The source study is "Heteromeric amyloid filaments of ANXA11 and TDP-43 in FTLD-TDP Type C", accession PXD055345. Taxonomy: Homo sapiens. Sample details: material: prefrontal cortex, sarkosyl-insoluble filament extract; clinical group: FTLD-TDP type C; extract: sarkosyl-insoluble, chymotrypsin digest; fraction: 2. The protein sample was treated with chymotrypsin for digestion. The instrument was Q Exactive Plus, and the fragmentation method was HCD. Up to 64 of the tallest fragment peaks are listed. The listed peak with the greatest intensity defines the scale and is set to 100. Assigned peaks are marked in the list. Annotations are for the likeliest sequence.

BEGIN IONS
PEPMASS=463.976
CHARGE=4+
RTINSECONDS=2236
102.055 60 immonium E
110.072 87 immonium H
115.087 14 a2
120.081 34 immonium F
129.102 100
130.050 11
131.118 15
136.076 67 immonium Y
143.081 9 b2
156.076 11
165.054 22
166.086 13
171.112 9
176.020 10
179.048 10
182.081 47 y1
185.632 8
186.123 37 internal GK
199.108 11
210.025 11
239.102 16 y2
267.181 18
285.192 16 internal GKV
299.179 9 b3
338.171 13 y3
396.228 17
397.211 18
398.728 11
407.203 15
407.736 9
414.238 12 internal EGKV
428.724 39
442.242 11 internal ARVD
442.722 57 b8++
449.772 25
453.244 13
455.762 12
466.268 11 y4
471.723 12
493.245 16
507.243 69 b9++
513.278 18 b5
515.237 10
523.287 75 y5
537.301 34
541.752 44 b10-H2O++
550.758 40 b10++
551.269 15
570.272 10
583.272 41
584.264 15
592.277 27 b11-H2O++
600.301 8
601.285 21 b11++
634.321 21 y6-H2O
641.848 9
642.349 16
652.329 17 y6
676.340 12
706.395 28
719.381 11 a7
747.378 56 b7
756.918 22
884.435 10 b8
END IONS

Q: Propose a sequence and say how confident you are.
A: AARVDSFHESTEGKVGY
Confidence: secure, 99%
Alternatives: n/a

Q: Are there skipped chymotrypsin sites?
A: 1, C-terminal to F7.

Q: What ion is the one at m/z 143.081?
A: m/z 143.081 is due to b2, that is, the first 2 residues (AA), charge 1+.

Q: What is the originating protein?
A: U4/U6 small nuclear ribonucleoprotein Prp31 (PRPF31, Q8WWY3), residues 302 to 318.

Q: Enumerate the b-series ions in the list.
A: b2, b3, b5, b7, b8, b9, b10 and b11.